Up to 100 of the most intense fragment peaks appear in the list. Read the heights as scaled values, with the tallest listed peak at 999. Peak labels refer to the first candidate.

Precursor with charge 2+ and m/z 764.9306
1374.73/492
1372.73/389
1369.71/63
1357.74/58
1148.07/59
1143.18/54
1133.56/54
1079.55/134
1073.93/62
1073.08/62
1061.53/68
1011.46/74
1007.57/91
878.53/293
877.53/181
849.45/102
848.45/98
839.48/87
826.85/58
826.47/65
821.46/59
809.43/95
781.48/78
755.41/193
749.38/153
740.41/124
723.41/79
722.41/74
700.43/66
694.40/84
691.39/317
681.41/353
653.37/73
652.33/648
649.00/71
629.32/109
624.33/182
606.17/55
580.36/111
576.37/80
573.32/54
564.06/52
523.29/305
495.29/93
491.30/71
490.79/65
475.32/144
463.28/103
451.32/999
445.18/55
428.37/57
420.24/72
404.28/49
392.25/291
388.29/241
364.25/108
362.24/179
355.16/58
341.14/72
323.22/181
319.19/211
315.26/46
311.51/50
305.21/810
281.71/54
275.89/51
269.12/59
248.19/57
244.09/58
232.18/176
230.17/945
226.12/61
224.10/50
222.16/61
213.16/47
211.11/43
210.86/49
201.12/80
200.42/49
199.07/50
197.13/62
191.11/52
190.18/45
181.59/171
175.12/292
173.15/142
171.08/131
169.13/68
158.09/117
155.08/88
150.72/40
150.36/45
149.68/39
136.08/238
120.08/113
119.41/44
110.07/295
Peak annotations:
intact tag: 305.21
a1: 364.25
b1: 392.25
y1: 451.32
a2: 495.29
b2: 523.29
y2: 580.36
a3: 624.33
b3: 652.33
y3: 681.41
b4: 749.38
b5: 848.45
b5 iso1: 849.45
y5: 877.53
Candidate: [+304.2071]-SMEPVTEK[+304.2071]
Confidence: secure, 99%
Modified residues: a TMTpro tag on the N-terminus and a TMTpro tag on K8
Elemental formula: C54[13C]14H115N11[15N]4O21S
Theoretical neutral mass: 1527.8464 Da
Error: +0.2 ppm
Bonds covered: 7 of 7
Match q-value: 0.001
Precursor neutral mass: 1527.847 Da

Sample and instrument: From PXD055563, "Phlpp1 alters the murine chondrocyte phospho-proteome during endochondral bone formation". Taxon: Mus musculus. Protease used: trypsin. Spectra from Orbitrap Fusion Lumos.